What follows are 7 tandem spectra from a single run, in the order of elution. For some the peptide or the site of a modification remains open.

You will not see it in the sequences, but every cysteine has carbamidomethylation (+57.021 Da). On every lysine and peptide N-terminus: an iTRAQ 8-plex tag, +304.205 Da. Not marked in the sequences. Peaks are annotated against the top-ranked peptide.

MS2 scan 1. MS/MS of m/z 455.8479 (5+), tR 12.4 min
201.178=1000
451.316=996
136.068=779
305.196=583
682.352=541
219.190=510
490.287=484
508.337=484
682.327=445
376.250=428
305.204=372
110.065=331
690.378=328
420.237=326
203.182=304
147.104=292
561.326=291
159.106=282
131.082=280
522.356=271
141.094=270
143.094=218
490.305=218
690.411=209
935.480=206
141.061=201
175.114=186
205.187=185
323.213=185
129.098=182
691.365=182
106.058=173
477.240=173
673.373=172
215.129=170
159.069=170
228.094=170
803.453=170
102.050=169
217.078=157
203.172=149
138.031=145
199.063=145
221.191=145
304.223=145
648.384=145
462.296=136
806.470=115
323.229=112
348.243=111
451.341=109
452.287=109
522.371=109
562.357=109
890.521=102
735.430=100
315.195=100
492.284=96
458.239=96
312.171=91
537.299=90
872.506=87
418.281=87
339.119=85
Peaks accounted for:
305.196	y3²⁺
376.250	b1
451.316	y1
462.296	a2
490.287	b2
508.337	y2
561.326	b3
690.378	b4
735.430	y5-H2O
803.453	b5
806.470	y6-H2O
Leading candidate: ANAEISSESASVASGTGK at M+1
Match confidence: high

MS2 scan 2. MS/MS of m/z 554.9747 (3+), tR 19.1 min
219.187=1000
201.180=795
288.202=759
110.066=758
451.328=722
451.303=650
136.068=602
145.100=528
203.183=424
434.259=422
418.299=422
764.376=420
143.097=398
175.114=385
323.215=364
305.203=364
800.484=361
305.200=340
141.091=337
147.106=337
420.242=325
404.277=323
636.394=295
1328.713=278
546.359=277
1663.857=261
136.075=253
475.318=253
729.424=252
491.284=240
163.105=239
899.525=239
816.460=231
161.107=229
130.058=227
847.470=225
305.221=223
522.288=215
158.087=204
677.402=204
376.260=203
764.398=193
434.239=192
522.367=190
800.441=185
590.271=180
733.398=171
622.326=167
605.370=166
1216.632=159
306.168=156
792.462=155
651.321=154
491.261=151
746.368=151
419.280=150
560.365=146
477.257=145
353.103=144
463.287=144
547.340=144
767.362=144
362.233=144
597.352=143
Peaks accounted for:
288.202	y2
434.259	b1
729.424	y6
746.368	b4-H2O
764.376	b4
899.525	y8
Leading candidate: ESN[Deamidated]QVALNVDLR
Match confidence: very low
Other possibilities: ESNQ[Deamidated]VALNVDLR (very low)
Positional isomers that this scan does not fully resolve.

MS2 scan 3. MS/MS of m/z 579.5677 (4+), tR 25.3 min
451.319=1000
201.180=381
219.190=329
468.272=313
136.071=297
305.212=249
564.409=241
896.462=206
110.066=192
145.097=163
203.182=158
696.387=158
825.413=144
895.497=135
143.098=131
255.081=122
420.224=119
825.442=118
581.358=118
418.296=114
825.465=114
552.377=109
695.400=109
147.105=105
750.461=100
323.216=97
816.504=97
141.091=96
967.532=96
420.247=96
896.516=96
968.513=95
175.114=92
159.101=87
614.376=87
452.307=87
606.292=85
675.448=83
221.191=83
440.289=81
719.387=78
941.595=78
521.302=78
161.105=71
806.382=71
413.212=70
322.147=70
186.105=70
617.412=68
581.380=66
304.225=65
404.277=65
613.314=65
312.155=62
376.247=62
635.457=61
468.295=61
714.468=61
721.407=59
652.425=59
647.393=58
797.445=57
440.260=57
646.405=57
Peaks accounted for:
305.212	whole tag
440.289	a1
451.319	y1
468.272	b1
564.409	y2
581.358	b2
696.387	b3
750.461	y4
825.442	b4
896.462	b5
Leading candidate: YLN[Deamidated]EAALGDANQDAIK
Match confidence: very high
Mass error: +6.5 ppm | Protein: Ribulose bisphosphate carboxylase/oxygenase activase, chloroplastic (Ahy_B07g087748, A0A444YCV9)

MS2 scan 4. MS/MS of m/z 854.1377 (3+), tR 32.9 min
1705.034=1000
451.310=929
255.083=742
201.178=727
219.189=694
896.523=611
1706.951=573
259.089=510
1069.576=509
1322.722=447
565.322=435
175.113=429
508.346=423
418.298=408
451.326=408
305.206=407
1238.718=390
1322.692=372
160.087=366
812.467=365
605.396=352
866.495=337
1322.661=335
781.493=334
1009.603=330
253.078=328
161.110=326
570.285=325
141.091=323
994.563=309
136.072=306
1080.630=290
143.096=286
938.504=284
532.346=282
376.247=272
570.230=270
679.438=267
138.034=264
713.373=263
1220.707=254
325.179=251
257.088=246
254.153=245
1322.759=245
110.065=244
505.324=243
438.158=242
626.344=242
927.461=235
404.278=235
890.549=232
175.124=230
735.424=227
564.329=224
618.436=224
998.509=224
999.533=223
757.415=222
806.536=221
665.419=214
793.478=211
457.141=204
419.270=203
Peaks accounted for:
418.298	b1
505.324	b2
626.344	y5
713.373	y6
781.493	b4
896.523	b5
927.461	y8
998.509	y9
1009.603	b6
1080.630	b7
1220.707	b9-H2O
1238.718	b9
1322.692	y13
Leading candidate: LSLYDIAGTPGVAADVSHVNTR
Match confidence: high
Mass error: +12.2 ppm

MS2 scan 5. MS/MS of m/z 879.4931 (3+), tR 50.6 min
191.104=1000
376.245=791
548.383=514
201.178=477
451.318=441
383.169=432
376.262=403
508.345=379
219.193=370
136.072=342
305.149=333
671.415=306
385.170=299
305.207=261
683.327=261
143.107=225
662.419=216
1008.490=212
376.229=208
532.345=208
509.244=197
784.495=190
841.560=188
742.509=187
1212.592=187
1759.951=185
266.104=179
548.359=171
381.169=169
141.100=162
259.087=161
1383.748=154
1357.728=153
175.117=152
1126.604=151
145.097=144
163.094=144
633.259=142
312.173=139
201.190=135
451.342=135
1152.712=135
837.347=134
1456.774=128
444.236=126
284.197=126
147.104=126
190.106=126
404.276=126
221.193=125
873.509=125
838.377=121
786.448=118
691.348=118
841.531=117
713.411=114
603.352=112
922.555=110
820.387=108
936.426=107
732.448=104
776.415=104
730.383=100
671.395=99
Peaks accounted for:
376.245	b1
451.318	y1
508.345	y2
671.395	y3
784.495	y4
1008.490	b7
1212.592	b9
Leading candidate: APGTTM[Oxidation]EFGVALVEQLYGK at M+1
Match confidence: low
Other possibilities: AP[Oxidation]GTTMEFGVALVEQLYGK at M+1 (very low)
Positional isomers that this scan does not fully resolve.

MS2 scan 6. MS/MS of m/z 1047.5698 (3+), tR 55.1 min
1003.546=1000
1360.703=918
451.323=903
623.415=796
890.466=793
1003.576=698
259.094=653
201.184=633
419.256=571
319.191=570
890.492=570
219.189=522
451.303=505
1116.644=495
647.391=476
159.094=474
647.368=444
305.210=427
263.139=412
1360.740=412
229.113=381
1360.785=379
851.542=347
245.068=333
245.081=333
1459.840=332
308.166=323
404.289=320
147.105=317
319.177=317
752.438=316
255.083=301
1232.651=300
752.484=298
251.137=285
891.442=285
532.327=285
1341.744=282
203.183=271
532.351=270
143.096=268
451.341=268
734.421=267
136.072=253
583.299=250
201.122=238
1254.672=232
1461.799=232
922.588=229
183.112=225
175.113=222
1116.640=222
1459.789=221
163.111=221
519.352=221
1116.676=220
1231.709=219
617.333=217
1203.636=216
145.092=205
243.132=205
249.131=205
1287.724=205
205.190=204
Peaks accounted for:
419.256	b1
451.323	y1
532.351	b2
623.415	y3
647.368	b3
734.421	y4-H2O
752.438	y4
890.466	b5
1003.546	b6
1116.640	b7
1360.703	b9
1459.789	b10
Leading candidate: NLN[Deamidated]QDILDEVIEVSSDEAVETAK
Match confidence: high
Mass error: +20.4 ppm

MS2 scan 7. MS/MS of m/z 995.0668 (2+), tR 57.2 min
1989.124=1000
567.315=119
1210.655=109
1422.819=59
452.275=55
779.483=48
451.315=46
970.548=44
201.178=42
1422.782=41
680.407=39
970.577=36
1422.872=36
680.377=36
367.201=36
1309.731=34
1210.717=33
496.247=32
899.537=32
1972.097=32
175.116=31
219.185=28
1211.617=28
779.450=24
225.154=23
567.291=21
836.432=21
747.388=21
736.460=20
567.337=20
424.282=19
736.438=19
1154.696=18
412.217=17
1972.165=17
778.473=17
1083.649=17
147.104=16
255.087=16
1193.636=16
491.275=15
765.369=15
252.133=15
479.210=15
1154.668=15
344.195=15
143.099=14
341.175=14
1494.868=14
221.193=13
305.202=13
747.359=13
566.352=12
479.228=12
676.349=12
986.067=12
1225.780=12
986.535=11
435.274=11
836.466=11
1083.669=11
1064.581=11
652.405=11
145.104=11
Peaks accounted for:
175.116	y1
344.195	int(FPV)
424.282	a1
435.274	y3
452.275	b1
567.315	b2
652.405	a3
778.473	y6
779.450	b4
836.466	b5
986.535	parent-NH3²⁺
1064.581	b7
1193.636	b8-H2O
1210.655	y10
1211.617	b8
1309.731	y11
1422.782	y12
Leading candidate: FDLVGNNFPVFFIR
Match confidence: very high
Mass error: +18.3 ppm | Protein: Catalase (Ahy_A08g037744, A0A445BRP0)

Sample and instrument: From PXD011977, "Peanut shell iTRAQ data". Organism of origin: Arachis hypogaea. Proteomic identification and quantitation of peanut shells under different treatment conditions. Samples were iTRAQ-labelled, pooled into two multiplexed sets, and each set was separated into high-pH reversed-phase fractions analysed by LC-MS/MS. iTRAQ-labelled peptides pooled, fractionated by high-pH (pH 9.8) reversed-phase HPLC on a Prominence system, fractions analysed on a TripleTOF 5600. Conditions of this sample: run type: fraction series; material: shell; extract: high-pH reversed-phase peptide fraction; itraq channels: mixed treatment conditions. Proteins were proteolysed with trypsin. Acquired on TripleTOF 5600.